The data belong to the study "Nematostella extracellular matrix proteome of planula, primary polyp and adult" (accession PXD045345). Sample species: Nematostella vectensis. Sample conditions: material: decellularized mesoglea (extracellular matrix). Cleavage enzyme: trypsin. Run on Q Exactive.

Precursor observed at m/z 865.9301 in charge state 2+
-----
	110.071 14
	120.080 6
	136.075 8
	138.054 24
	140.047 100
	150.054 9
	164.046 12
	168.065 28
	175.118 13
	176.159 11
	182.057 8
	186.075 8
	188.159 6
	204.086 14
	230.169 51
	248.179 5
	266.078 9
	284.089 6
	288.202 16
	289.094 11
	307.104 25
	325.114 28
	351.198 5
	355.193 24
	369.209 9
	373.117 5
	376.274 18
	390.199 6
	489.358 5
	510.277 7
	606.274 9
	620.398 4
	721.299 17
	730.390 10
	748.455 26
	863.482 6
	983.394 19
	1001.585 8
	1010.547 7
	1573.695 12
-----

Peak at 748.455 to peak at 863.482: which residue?
The spacing of 115.027 matches asparagine (N) with deamidation, whose residue mass is 115.027.

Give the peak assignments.
376.27 = y1, 489.36 = y2, 620.40 = y3, 748.46 = y5, 863.48 = y6, 1010.55 = y7, 390.20 = b1, 606.27 = b3, 721.30 = b4, 983.39 = b6, 120.08 = Imm-F, 230.17 = whole tag

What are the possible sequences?
[+229.1629]-C[+57.0215]TDDFN[+0.9840]GAMLK[+229.1629]
Reliability: almost certain

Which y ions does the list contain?
y1, y2, y3, y5, y6 and y7.

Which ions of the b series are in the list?
b1, b3, b4 and b6.